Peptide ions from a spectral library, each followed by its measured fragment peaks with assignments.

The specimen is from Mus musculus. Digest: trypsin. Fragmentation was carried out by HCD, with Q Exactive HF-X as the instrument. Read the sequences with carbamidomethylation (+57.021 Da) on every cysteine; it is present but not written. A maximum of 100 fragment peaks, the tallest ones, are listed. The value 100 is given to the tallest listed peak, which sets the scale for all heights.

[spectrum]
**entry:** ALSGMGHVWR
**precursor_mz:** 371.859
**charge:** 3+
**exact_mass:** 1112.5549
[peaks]
Masse 102.056 Int. 4
Masse 104.053 Int. 5 "Imm-M"
Masse 107.049 Int. 3
Masse 110.072 Int. 29 "Imm-H"
Masse 112.087 Int. 3 "Imm-R-17"
Masse 115.087 Int. 6
Masse 116.071 Int. 13
Masse 119.050 Int. 5
Masse 120.081 Int. 24
Masse 129.103 Int. 14
Masse 130.066 Int. 3
Masse 130.086 Int. 8
Masse 130.098 Int. 6
Masse 132.081 Int. 3
Masse 136.076 Int. 72
Masse 141.103 Int. 17
Masse 143.082 Int. 6
Masse 143.118 Int. 13
Masse 147.113 Int. 22
Masse 157.134 Int. 14 "a2"
Masse 158.093 Int. 11 "y1-17"
Masse 159.092 Int. 12 "Imm-W"
Masse 166.062 Int. 3
Masse 171.113 Int. 3
Masse 175.119 Int. 100 "y1"
Masse 183.113 Int. 60
Masse 185.129 Int. 4 "b2"
Masse 186.088 Int. 3
Masse 187.087 Int. 3
Masse 195.088 Int. 3
Masse 199.181 Int. 6
Masse 201.124 Int. 22
Masse 207.113 Int. 3
Masse 211.108 Int. 8
Masse 225.099 Int. 7
Masse 226.083 Int. 5
Masse 229.118 Int. 3
Masse 235.121 Int. 7
Masse 237.135 Int. 3
Masse 242.187 Int. 4
Masse 254.150 Int. 4 "b3-18"
Masse 256.166 Int. 13
Masse 257.662 Int. 3
Masse 258.186 Int. 6
Masse 260.197 Int. 22
Masse 272.176 Int. 8
Masse 275.125 Int. 10
Masse 277.118 Int. 3
Masse 282.145 Int. 21
Masse 283.143 Int. 9
Masse 288.203 Int. 6
Masse 294.145 Int. 6
Masse 296.151 Int. 5
Masse 299.167 Int. 4 "y4^2"
Masse 324.146 Int. 25
Masse 325.188 Int. 4
Masse 327.677 Int. 4 "y5^2"
Masse 334.160 Int. 3
Masse 336.146 Int. 3
Masse 353.182 Int. 14
Masse 354.157 Int. 3
Masse 361.199 Int. 3 "y2"
Masse 369.250 Int. 3
Masse 381.696 Int. 4
Masse 387.272 Int. 3
Masse 389.147 Int. 5
Masse 390.700 Int. 12
Masse 399.236 Int. 9
Masse 404.698 Int. 4
Masse 416.302 Int. 4
Masse 419.242 Int. 8
Masse 421.709 Int. 3 "y7^2"
Masse 424.216 Int. 3
Masse 437.231 Int. 5
Masse 444.319 Int. 27
Masse 454.241 Int. 3
Masse 457.211 Int. 4
Masse 460.264 Int. 4 "y3"
Masse 461.208 Int. 5
Masse 465.225 Int. 8 "y8^2"
Masse 472.741 Int. 3
Masse 496.252 Int. 12
Masse 509.226 Int. 3
Masse 514.330 Int. 4
Masse 515.357 Int. 58
Masse 524.247 Int. 3
Masse 531.327 Int. 3
Masse 576.251 Int. 3
Masse 605.323 Int. 5
Masse 611.298 Int. 5
Masse 643.312 Int. 3
Masse 654.347 Int. 5 "y5"
Masse 659.313 Int. 3
Masse 661.318 Int. 3
Masse 677.299 Int. 3
Masse 695.302 Int. 3
Masse 710.367 Int. 7
Masse 760.309 Int. 3
Masse 790.380 Int. 3
Masse 897.364 Int. 3
Confidence: 99%

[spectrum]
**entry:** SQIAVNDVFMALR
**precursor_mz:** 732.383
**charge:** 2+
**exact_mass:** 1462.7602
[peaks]
Masse 101.072 Int. 15 "Imm-Q"
Masse 102.055 Int. 9
Masse 105.066 Int. 4
Masse 110.072 Int. 18
Masse 115.051 Int. 4
Masse 120.081 Int. 51 "Imm-F"
Masse 129.102 Int. 70
Masse 130.087 Int. 5
Masse 133.044 Int. 5
Masse 136.076 Int. 55
Masse 147.113 Int. 7
Masse 159.092 Int. 9
Masse 169.097 Int. 7
Masse 173.128 Int. 7
Masse 175.119 Int. 20 "y1"
Masse 183.150 Int. 6
Masse 185.165 Int. 14
Masse 186.088 Int. 7
Masse 197.165 Int. 7
Masse 199.071 Int. 4 "b2-17"
Masse 199.181 Int. 6
Masse 200.140 Int. 4
Masse 201.124 Int. 6
Masse 213.160 Int. 6
Masse 215.139 Int. 4
Masse 216.098 Int. 29 "b2"
Masse 217.082 Int. 7
Masse 221.129 Int. 7
Masse 223.109 Int. 5
Masse 233.165 Int. 5
Masse 241.082 Int. 5
Masse 242.186 Int. 5
Masse 243.109 Int. 8
Masse 243.134 Int. 4
Masse 247.108 Int. 8
Masse 258.108 Int. 6
Masse 265.119 Int. 17
Masse 272.176 Int. 10
Masse 298.103 Int. 4
Masse 300.172 Int. 6
Masse 303.928 Int. 14
Masse 329.182 Int. 7 "b3"
Masse 333.719 Int. 17
Masse 350.200 Int. 5
Masse 368.232 Int. 7
Masse 372.152 Int. 6
Masse 384.203 Int. 23
Masse 385.256 Int. 35
Masse 400.219 Int. 5 "b4"
Masse 431.236 Int. 5
Masse 440.240 Int. 5
Masse 497.289 Int. 24
Masse 498.343 Int. 4
Masse 564.766 Int. 5
Masse 569.381 Int. 7
Masse 589.331 Int. 6
Masse 666.431 Int. 100
Masse 678.328 Int. 9
Masse 695.397 Int. 6
Masse 727.860 Int. 6
Masse 736.410 Int. 4 "y6"
Masse 771.891 Int. 6
Masse 772.392 Int. 7
Masse 789.450 Int. 12
Masse 790.435 Int. 4
Masse 795.478 Int. 16
Masse 827.906 Int. 4
Masse 836.414 Int. 12
Masse 851.434 Int. 5 "y7"
Masse 879.474 Int. 9
Masse 892.954 Int. 10
Masse 897.482 Int. 9
Masse 903.460 Int. 6
Masse 917.530 Int. 5
Masse 923.535 Int. 6
Masse 945.518 Int. 4
Masse 946.477 Int. 5
Masse 949.493 Int. 5
Masse 952.485 Int. 5
Masse 965.486 Int. 13 "y8"
Masse 979.478 Int. 4
Masse 980.550 Int. 12
Masse 981.541 Int. 5
Masse 984.243 Int. 5
Masse 984.723 Int. 6
Masse 1012.754 Int. 4
Masse 1013.519 Int. 4
Masse 1021.994 Int. 4
Masse 1026.541 Int. 11
Masse 1037.574 Int. 41
Masse 1044.553 Int. 16
Masse 1046.531 Int. 6
Masse 1050.513 Int. 5
Masse 1064.558 Int. 9 "y9"
Masse 1135.598 Int. 14 "y10"
Masse 1150.654 Int. 5
Masse 1157.624 Int. 6
Masse 1163.590 Int. 5
Masse 1214.631 Int. 6
Masse 1248.676 Int. 6 "y11"
Confidence: 90%

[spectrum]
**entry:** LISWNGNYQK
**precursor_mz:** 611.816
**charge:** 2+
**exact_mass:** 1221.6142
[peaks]
Masse 101.071 Int. 7 "Imm-Q"
Masse 102.055 Int. 6
Masse 110.072 Int. 10
Masse 116.017 Int. 10
Masse 120.081 Int. 33
Masse 129.102 Int. 39 "y1-18"
Masse 130.066 Int. 10
Masse 130.087 Int. 16 "y1-17"
Masse 133.043 Int. 54
Masse 133.060 Int. 6
Masse 135.039 Int. 8
Masse 136.076 Int. 11 "Imm-Y"
Masse 147.113 Int. 30 "y1"
Masse 159.092 Int. 29 "Imm-W"
Masse 170.060 Int. 5
Masse 173.129 Int. 9
Masse 175.120 Int. 12
Masse 187.088 Int. 5
Masse 199.181 Int. 100 "a2"
Masse 200.140 Int. 7
Masse 201.124 Int. 6
Masse 204.081 Int. 5
Masse 215.139 Int. 9
Masse 226.119 Int. 6
Masse 227.103 Int. 5
Masse 227.176 Int. 27 "b2"
Masse 228.135 Int. 9
Masse 235.107 Int. 8
Masse 244.131 Int. 5
Masse 246.124 Int. 10
Masse 258.145 Int. 4 "y2-17"
Masse 260.197 Int. 13
Masse 262.140 Int. 10
Masse 274.119 Int. 9
Masse 275.082 Int. 6
Masse 314.210 Int. 6 "b3"
Masse 347.102 Int. 9
Masse 353.182 Int. 6
Masse 357.214 Int. 7
Masse 374.241 Int. 15
Masse 376.229 Int. 5
Masse 377.231 Int. 6
Masse 387.134 Int. 6
Masse 402.522 Int. 6
Masse 402.856 Int. 9
Masse 403.192 Int. 10
Masse 436.215 Int. 5
Masse 438.237 Int. 7 "y3"
Masse 463.728 Int. 6
Masse 464.229 Int. 6
Masse 487.324 Int. 11
Masse 498.739 Int. 6
Masse 543.743 Int. 12
Masse 544.245 Int. 26
Masse 562.246 Int. 6
Masse 571.774 Int. 5
Masse 572.275 Int. 9
Masse 593.317 Int. 5
Masse 594.286 Int. 5
Masse 601.368 Int. 11
Masse 602.380 Int. 7
Masse 603.278 Int. 13
Masse 603.781 Int. 18
Masse 605.984 Int. 18
Masse 606.318 Int. 12
Masse 609.300 Int. 15 "y5"
Masse 617.278 Int. 22
Masse 617.779 Int. 41
Masse 621.307 Int. 5
Masse 622.307 Int. 8
Masse 646.836 Int. 6
Masse 652.809 Int. 7
Masse 653.314 Int. 10
Masse 653.814 Int. 12
Masse 666.812 Int. 13
Masse 667.314 Int. 27
Masse 667.815 Int. 28
Masse 690.306 Int. 8
Masse 700.353 Int. 8
Masse 701.341 Int. 10
Masse 701.824 Int. 11
Masse 702.335 Int. 14
Masse 703.378 Int. 16
Masse 706.313 Int. 5 "y6-17"
Masse 723.343 Int. 26 "y6"
Masse 747.326 Int. 6
Masse 748.331 Int. 8
Masse 761.401 Int. 12
Masse 817.475 Int. 5
Masse 818.364 Int. 6
Masse 824.938 Int. 5
Masse 841.368 Int. 6
Masse 876.424 Int. 9
Masse 877.430 Int. 9
Masse 909.422 Int. 12 "y7"
Masse 927.458 Int. 5
Masse 947.435 Int. 7
Masse 979.425 Int. 7 "y8-17"
Masse 996.455 Int. 66 "y8"
Masse 1109.525 Int. 6
Confidence: 99%